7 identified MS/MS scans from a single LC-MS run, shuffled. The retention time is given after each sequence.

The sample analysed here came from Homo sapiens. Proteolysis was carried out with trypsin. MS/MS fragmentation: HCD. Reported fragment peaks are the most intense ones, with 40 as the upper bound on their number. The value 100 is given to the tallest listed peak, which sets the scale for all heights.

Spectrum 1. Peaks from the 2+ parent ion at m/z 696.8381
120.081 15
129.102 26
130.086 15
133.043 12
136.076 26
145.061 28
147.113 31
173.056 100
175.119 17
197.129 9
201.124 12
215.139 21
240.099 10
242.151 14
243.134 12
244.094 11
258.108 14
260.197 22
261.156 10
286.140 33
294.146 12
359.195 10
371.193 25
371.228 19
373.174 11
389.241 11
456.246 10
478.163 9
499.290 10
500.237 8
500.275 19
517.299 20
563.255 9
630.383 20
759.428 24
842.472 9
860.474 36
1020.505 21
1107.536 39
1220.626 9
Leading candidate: (carb)-ELSC(cam)TELQELK - 0.99
What each peak is:
| m/z | ion |
|---|---|
| 173.056 | b_1 |
| 1107.536 | y_9 |
| 860.474 | y_7 |
| 286.140 | b_2 |
| 147.113 | y_1 |
| 145.061 | a_1 |
| 129.102 | y_1-H2O |
| 371.193 | int. ELQ |
| 759.428 | y_6 |
| 260.197 | y_2 |
| 1020.505 | y_8 |
| 215.139 | int. EL-CO |
| 630.383 | y_5 |
| 517.299 | y_4 |
| 500.275 | y_4-NH3 |
| 371.228 | y_3-H2O |
| 130.086 | y_1-NH3 |
| 258.108 | int. QE |
| 242.151 | int. LQ |
| 133.043 | imm(C(cam)) |
| 243.134 | int. EL |
| 201.124 | int. LS |
| 389.241 | y_3 |
| 373.174 | b_3 |
| 499.290 | y_4-H2O |
| 240.099 | int. QE-H2O |
| 1220.626 | y_10 |
| 478.163 | int. SC(cam)TE |
| 500.237 | int. ELQE |
Retention time: 51.6 min

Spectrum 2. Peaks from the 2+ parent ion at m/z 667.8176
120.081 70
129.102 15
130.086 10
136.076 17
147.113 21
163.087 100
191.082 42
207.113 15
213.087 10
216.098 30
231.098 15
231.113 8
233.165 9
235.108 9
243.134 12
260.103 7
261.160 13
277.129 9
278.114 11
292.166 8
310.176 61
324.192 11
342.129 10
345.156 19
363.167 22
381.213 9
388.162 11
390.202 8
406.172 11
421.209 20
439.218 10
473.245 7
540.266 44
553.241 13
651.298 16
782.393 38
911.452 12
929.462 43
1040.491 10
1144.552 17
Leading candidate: (carb)-FSQFLETEYK - 0.99
What each peak is:
| m/z | ion |
|---|---|
| 163.087 | a_1 |
| 120.081 | imm(F) |
| 310.176 | y_2 |
| 540.266 | y_4 |
| 929.462 | y_7 |
| 191.082 | b_1 |
| 782.393 | y_6 |
| 216.098 | int. SQ |
| 363.167 | int. SQF |
| 147.113 | y_1 |
| 421.209 | y_3-H2O |
| 345.156 | int. SQF-H2O |
| 136.076 | imm(Y) |
| 1144.552 | y_9 |
| 651.298 | y_5-H2O |
| 129.102 | y_1-H2O |
| 231.098 | int. ET |
| 553.241 | b_4 |
| 261.160 | int. FL |
| 243.134 | int. LE |
| 911.452 | y_7-H2O |
| 388.162 | b_3-H2O |
| 406.172 | b_3 |
| 278.114 | b_2 |
| 439.218 | y_3 |
| 130.086 | y_1-NH3 |
| 213.087 | int. ET-H2O |
| 1040.491 | y_8-NH3 |
| 233.165 | int. FL-CO |
| 390.202 | int. FLE |
| 292.166 | y_2-H2O |
| 260.103 | b_2-H2O |
Retention time: 68.9 min

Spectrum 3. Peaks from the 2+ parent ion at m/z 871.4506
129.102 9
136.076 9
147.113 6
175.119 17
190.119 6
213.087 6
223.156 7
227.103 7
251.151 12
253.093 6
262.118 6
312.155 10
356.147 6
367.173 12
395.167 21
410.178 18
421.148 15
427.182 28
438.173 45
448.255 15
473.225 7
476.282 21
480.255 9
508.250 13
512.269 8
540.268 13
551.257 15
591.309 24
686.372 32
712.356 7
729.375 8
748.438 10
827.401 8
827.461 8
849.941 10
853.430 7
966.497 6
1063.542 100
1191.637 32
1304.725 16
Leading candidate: (carb)-AADHLKPFLDDSTLR - 0.99
What each peak is:
| m/z | ion |
|---|---|
| 1063.542 | y_9 |
| 438.173 | b_4 |
| 1191.637 | y_10 |
| 591.309 | y_5 |
| 476.282 | y_4 |
| 410.178 | a_4 |
| 175.119 | y_1 |
| 1304.725 | y_11 |
| 551.257 | b_5 |
| 251.151 | int. HL |
| 223.156 | int. HL-CO |
| 966.497 | y_8 |
| 253.093 | int. DH |
Retention time: 52.5 min

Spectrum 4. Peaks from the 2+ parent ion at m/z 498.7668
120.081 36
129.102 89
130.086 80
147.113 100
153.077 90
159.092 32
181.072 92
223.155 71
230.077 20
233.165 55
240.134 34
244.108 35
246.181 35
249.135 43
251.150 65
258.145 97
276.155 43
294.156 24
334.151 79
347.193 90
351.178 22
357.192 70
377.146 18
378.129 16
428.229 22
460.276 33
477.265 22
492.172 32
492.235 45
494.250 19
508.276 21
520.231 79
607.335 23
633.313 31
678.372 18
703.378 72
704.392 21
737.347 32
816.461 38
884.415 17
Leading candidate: (carb)-HLGWLAEK - 0.99
What each peak is:
| m/z | ion |
|---|---|
| 147.113 | y_1 |
| 258.145 | y_2-H2O |
| 181.072 | b_1 |
| 347.193 | y_3 |
| 153.077 | a_1 |
| 129.102 | y_1-H2O |
| 130.086 | y_1-NH3 |
| 703.378 | y_6 |
| 357.192 | int. LGW |
| 276.155 | y_2 |
| 816.461 | y_7 |
| 244.108 | int. GW |
| 460.276 | y_4 |
| 159.092 | imm(W) |
| 294.156 | b_2 |
| 428.229 | int. GWLA |
| 351.178 | b_3 |
Retention time: 42.8 min

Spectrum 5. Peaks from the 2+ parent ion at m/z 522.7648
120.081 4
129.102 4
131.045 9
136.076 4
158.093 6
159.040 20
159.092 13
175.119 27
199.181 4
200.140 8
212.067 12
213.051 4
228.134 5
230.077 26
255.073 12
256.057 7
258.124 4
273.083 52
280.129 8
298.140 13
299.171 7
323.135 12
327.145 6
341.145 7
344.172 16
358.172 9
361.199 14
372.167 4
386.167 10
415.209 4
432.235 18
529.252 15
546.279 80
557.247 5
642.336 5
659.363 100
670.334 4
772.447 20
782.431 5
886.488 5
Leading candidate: (carb)-DNLLNAWR - 0.99
What each peak is:
| m/z | ion |
|---|---|
| 659.363 | y_5 |
| 546.279 | y_4 |
| 273.083 | b_2 |
| 175.119 | y_1 |
| 772.447 | y_6 |
| 159.040 | b_1 |
| 432.235 | y_3 |
| 344.172 | y_2-NH3 |
| 529.252 | y_4-NH3 |
| 361.199 | y_2 |
| 159.092 | imm(W) |
| 255.073 | b_2-H2O |
| 386.167 | b_3 |
| 131.045 | a_1 |
| 358.172 | a_3 |
| 200.140 | int. NL-CO |
| 256.057 | b_2-NH3 |
| 299.171 | int. LNA |
| 158.093 | y_1-NH3 |
| 642.336 | y_5-NH3 |
| 228.134 | int. NL |
| 886.488 | y_7 |
| 372.167 | int. NAW |
| 415.209 | y_3-NH3 |
| 258.124 | int. AW |
Retention time: 61.4 min

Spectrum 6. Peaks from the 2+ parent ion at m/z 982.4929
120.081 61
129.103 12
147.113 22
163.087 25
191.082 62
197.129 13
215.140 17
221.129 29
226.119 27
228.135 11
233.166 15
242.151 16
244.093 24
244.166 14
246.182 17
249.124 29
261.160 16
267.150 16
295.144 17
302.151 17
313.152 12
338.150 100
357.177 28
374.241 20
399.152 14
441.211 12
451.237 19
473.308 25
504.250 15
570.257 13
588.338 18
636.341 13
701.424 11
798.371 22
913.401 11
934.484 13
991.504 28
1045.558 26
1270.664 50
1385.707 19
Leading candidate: (carb)-FFLQDPQSQELDVQVK - 0.99
What each peak is:
| m/z | ion |
|---|---|
| 338.150 | b_2 |
| 191.082 | b_1 |
| 120.081 | imm(F) |
| 1270.664 | y_11 |
| 357.177 | int. LQD |
| 226.119 | int. PQ |
| 1045.558 | y_9 |
| 473.308 | y_4 |
| 163.087 | a_1 |
| 244.093 | int. QD |
| 147.113 | y_1 |
| 374.241 | y_3 |
| 451.237 | b_3 |
| 1385.707 | y_12 |
| 588.338 | y_5 |
| 246.182 | y_2 |
| 261.160 | int. FL |
| 242.151 | int. LQ |
| 233.166 | int. FL-CO |
| 504.250 | int. FLQD |
| 570.257 | int. PQSQE |
| 129.103 | y_1-H2O |
| 313.152 | int. PQS |
| 441.211 | int. PQSQ |
| 701.424 | y_6 |
| 228.135 | int. VQ |
Retention time: 69.6 min

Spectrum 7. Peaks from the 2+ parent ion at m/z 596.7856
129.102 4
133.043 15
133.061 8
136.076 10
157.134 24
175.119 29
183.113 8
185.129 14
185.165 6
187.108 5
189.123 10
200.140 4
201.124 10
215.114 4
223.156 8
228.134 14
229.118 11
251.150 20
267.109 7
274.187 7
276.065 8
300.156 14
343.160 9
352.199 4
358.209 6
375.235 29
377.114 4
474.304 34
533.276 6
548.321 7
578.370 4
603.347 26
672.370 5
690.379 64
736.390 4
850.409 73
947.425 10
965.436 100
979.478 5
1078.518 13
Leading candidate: (carb)-ALDC(cam)SEVTVR - 0.99
What each peak is:
| m/z | ion |
|---|---|
| 965.436 | y_8 |
| 850.409 | y_7 |
| 690.379 | y_6 |
| 474.304 | y_4 |
| 175.119 | y_1 |
| 375.235 | y_3 |
| 603.347 | y_5 |
| 133.043 | imm(C(cam)) |
| 228.134 | b_2 |
| 1078.518 | y_9 |
| 229.118 | int. LD |
| 947.425 | y_8-H2O |
| 201.124 | int. VT |
| 343.160 | b_3 |
| 276.065 | int. DC(cam) |
| 183.113 | int. VT-H2O |
| 274.187 | y_2 |
| 358.209 | y_3-NH3 |
| 672.370 | y_6-H2O |
| 200.140 | a_2 |
| 377.114 | int. C(cam)SE |
Retention time: 35.2 min